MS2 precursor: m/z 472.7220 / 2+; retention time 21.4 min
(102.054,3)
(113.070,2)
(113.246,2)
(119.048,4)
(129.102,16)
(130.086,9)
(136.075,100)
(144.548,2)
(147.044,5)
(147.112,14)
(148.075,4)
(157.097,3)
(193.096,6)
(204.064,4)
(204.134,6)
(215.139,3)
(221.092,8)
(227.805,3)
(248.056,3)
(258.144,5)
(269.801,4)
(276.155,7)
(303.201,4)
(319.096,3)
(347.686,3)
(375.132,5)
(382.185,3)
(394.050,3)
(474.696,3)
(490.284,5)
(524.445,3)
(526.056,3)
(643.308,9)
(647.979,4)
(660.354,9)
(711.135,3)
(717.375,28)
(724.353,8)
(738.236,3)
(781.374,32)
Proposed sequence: YGSM[Oxidation]TIEK (near certain)
Modifications: oxidation on M4
Formula: C40H65N9O15S
Calculated mass: 943.4321 Da
Precursor mass error: -2.8 ppm
Matched intensity: 75%
Bond coverage: 5 of 7
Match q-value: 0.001
Taxon: Flavobacterium johnsoniae
Order taken from the database: S3-M4, T5-I6
Fragment annotation: immonium E = 102.05 | y1-H2O = 129.10 | y1-NH3 = 130.09 | immonium Y = 136.08 | y1 = 147.11 | a2 = 193.10 | int(TI) = 215.14 | b2 = 221.09 | y2-H2O = 258.14 | y2 = 276.16 | y7-H2O++ = 382.19 | y4 = 490.28 | y6-CH4SO = 660.35 | y7-CH4SO = 717.38 | y6 = 724.35 | y7 = 781.37

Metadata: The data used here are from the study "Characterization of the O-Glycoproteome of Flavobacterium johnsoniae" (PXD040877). Origin (species): Flavobacterium johnsoniae UW101. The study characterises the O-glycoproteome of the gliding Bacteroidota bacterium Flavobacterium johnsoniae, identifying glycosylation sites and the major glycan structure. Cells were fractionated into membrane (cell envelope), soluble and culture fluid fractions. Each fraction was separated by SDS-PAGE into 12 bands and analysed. Recorded for this sample: strain: UW101; extract: SDS-PAGE gel bands, trypsin digest. Enzymatic digestion was performed using trypsin. The data come from Orbitrap Fusion Lumos.